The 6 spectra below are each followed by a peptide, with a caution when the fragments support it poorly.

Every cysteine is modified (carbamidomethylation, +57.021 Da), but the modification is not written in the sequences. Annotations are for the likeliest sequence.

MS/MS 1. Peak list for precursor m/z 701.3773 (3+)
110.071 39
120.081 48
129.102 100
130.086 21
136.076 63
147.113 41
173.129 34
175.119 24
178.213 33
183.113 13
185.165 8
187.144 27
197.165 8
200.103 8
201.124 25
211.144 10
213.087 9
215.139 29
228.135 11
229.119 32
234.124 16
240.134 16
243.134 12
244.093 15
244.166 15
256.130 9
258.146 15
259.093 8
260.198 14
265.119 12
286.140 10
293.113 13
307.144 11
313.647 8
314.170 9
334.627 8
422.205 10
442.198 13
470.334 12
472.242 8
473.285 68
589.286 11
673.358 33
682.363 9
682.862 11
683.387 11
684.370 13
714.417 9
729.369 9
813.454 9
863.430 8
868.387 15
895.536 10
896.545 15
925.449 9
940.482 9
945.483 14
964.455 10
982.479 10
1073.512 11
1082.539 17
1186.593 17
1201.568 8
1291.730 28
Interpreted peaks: -
Proposed sequence: not identified
Observed mass: 2101.110 Da

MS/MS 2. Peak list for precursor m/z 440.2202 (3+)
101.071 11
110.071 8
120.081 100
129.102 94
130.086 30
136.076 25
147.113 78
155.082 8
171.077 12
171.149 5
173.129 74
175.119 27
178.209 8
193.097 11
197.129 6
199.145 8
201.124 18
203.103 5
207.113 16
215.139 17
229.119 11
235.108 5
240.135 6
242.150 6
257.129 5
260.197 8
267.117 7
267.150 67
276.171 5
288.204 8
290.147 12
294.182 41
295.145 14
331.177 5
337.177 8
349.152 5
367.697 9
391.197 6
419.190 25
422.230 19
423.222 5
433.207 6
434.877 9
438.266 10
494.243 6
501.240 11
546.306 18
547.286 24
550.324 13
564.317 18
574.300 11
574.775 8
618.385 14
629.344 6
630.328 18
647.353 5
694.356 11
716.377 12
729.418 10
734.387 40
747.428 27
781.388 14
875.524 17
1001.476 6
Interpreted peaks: 120.081: imm. F, 175.119: y1, 419.190: y3, 136.076: imm. Y, 547.286: y4, 781.388: y6, 290.147: y2, 501.240: y8(2+), 694.356: y5, 574.775: y9(2+), 391.197: y6(2+), 1001.476: y8
Proposed sequence: (ac)-KFGYSFKEDR (prob. 0.99)
Observed mass: 1317.639 Da

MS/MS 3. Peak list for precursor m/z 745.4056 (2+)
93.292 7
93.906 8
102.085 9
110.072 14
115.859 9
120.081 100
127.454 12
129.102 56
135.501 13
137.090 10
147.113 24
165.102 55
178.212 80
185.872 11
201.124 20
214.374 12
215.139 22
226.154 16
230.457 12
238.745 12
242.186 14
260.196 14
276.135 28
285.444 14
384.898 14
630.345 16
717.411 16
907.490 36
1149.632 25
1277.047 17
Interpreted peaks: -
Proposed sequence: no reliable match
Observed mass: 1488.797 Da

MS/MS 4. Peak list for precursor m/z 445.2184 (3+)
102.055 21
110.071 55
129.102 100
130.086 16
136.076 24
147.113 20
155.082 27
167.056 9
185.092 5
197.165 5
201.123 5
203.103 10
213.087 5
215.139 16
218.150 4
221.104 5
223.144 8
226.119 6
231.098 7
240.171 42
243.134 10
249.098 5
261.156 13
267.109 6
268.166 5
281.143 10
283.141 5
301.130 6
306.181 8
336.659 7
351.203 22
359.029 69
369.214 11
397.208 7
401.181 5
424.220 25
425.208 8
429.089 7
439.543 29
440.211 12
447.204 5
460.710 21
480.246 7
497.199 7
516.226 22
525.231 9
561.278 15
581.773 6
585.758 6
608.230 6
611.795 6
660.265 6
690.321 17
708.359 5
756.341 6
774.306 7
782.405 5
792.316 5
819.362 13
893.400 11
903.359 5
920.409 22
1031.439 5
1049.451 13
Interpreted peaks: -
Proposed sequence: unknown
Observed mass: 1332.633 Da

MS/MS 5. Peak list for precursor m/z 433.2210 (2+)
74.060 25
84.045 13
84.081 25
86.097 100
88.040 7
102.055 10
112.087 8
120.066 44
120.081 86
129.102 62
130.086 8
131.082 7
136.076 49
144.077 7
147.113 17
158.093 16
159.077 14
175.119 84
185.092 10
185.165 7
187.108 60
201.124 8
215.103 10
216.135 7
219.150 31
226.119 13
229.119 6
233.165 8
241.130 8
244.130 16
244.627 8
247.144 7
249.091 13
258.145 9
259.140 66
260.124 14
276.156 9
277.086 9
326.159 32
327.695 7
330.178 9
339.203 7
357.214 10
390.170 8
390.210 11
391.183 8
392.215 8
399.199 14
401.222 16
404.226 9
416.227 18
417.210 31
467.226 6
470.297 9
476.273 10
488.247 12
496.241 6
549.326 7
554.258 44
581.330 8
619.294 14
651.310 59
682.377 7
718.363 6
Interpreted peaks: -
Proposed sequence: no reliable match
Observed mass: 864.427 Da

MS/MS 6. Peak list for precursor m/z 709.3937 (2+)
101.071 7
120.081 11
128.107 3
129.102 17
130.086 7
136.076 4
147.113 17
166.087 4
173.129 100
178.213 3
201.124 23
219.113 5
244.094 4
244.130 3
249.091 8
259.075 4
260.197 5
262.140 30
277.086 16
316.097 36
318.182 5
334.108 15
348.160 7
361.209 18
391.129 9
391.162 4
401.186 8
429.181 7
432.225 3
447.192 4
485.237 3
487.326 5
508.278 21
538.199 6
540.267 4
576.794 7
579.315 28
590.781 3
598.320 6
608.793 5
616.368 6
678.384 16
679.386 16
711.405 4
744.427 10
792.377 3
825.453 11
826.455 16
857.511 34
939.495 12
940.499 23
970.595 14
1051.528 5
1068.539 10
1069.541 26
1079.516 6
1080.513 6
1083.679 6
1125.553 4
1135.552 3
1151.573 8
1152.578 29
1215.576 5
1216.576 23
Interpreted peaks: 316.097: b3-H2O, 857.511: y7, 129.102: y1-H2O, 147.113: y1, 334.108: b3, 970.595: y8, 744.427: y6, 130.086: y1-NH3, 429.181: b4-H2O, 101.071: imm. Q, 1083.679: y9, 616.368: y5, 260.197: y2, 487.326: y4, 447.192: b4, 485.237: internal-LQEN
Proposed sequence: EGM(ox)LILQENILK isolated at M+1 (prob. 0.99)
Observed mass: 1416.773 Da (M+1 peak)

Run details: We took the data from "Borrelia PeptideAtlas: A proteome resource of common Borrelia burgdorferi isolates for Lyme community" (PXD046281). Biological source: Borreliella burgdorferi. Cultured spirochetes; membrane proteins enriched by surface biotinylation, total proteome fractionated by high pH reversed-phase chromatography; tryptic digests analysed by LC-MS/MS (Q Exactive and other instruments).